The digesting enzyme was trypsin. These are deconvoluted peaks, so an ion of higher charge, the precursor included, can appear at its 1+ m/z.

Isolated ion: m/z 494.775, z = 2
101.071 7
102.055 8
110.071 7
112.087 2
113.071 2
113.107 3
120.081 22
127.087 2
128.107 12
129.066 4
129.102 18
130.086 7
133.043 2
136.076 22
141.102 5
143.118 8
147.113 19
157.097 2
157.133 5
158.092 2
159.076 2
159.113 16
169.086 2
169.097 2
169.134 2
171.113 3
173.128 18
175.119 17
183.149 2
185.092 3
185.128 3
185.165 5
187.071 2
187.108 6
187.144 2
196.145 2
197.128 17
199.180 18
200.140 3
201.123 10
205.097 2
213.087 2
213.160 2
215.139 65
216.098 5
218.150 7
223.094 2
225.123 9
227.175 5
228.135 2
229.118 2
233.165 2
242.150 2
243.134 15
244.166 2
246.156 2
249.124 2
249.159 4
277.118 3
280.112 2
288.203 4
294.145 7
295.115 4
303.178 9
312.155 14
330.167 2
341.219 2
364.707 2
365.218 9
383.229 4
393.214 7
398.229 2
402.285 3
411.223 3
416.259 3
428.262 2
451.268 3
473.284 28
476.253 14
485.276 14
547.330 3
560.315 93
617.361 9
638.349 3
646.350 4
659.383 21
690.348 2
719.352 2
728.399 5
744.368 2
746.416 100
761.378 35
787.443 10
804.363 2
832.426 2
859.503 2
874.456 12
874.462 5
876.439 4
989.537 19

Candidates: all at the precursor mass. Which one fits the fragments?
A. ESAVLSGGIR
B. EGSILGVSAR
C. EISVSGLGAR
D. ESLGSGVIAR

C: EISVSGLGAR. Compare the matched b and y ions: 3 for A, 4 for B, 11 for C and 5 for D.

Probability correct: 0.99
Fragment ions: {"GA-CO internal": 101.071, "a1": 102.055, "Imm-R-NH3": 112.087, "GA internal": 129.066, "GL-CO internal": 143.118, "y1-NH3": 158.092, "SV-CO internal": 159.113, "SV-H2O internal": 169.097, "GL internal": 171.113, "IS-CO internal": 173.128, "y1": 175.119, "SV internal": 187.108, "IS internal": 201.123, "a2": 215.139, "b2-H2O": 225.123, "GLG internal": 228.135, "LGA internal": 242.150, "b2": 243.134, "y2": 246.156, "y3": 303.178, "b3-H2O": 312.155, "b3": 330.167, "y8-H2O(2+)": 364.707, "b4-H2O": 411.223, "y4": 416.259, "y5": 473.284, "y6": 560.315, "y7": 659.383, "y8-H2O": 728.399, "y8": 746.416, "y9": 859.503}